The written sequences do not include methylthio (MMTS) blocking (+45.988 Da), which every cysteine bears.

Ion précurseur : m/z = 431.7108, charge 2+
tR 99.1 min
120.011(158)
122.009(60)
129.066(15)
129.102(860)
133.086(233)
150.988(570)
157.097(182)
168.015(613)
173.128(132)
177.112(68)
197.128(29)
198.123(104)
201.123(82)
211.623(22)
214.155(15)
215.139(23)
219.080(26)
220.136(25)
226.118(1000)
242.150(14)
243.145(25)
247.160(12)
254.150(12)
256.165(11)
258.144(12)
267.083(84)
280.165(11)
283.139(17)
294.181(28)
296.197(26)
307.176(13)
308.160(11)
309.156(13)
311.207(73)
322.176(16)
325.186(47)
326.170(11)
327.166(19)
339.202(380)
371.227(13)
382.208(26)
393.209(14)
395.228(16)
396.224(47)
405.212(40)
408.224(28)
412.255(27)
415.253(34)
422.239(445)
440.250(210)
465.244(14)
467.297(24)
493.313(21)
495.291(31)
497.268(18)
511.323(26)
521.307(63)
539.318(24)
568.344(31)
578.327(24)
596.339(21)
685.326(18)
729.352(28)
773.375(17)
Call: GVPQITVC
Confidence: confident
Monoisotopic mass: 861.4088 Da
Bond coverage: 6 of 7
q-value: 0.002
Neutral mass: 861.407 Da
Specificity: one end was not made by the enzyme
Order taken from the database: G1-V2
Fragment annotation:
168.015 → y1+
267.083 → y2+
157.097 → b2+
254.150 → b3+
382.208 → b4+
495.291 → b5+
596.339 → b6+
578.327 → b6-H2O+
129.102 → a2+
467.297 → a5+
568.344 → a6+
325.186 → VPQ internal
339.202 → PQI internal
440.250 → PQIT internal
539.318 → PQITV internal

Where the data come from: The sample was obtained from Marchantia polymorpha. Digestion: trypsin. Fragmentation: HCD; instrument: Orbitrap Exploris 480.